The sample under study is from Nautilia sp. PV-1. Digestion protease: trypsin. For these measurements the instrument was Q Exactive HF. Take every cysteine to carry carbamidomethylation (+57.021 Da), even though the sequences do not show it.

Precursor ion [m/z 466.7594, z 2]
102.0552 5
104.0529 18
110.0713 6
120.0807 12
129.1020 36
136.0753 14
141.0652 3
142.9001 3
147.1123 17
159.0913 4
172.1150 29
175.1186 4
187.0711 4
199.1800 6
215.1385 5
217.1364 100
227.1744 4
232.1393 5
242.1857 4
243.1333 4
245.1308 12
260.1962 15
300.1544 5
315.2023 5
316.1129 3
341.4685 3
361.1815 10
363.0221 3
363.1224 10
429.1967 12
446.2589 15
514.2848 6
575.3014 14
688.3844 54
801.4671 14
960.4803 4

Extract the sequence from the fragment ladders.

The 2+ precursor at m/z 466.7594 corresponds to a neutral mass of 931.504 Da.

y ladder as read from the C-terminus, with water plus a proton (19.018) as the base:
y1 147.1123: +128.0945 = K
y2 260.1962: +113.0839 = L/I
y 446.2589: +186.0627 = possibly W, or A + D, or E + G
y 575.3014: +129.0425 = E
y 688.3844: +113.0830 = L/I
y 801.4671: +113.0827 = L/I
Whole peptide (MH+) minus the last y ion: 131.04 = M

These singly charged ions give only part of the sequence: MLLE[186.0627 Da]LK. L stands for leucine or isoleucine, which have the same mass.

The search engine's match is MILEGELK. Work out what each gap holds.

186.0627: GE, 186.064 by calculation
The whole peptide comes to 931.505 Da, against 931.504 measured.

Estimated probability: 0.99
Identified fragments: 102.0552 is E immonium; 104.0529 is M immonium; 129.1020 is y1-H2O; 147.1123 is y1; 187.0711 is int EG; 199.1800 is int IL-CO; 215.1385 is int LE-CO; 217.1364 is a2; 227.1744 is int IL; 242.1857 is y2-H2O; 243.1333 is int LE; 245.1308 is b2; 260.1962 is y2; 300.1544 is int LEG; 316.1129 is int EGE; 429.1967 is int LEGE; 446.2589 is y4; 575.3014 is y5; 688.3844 is y6; 801.4671 is y7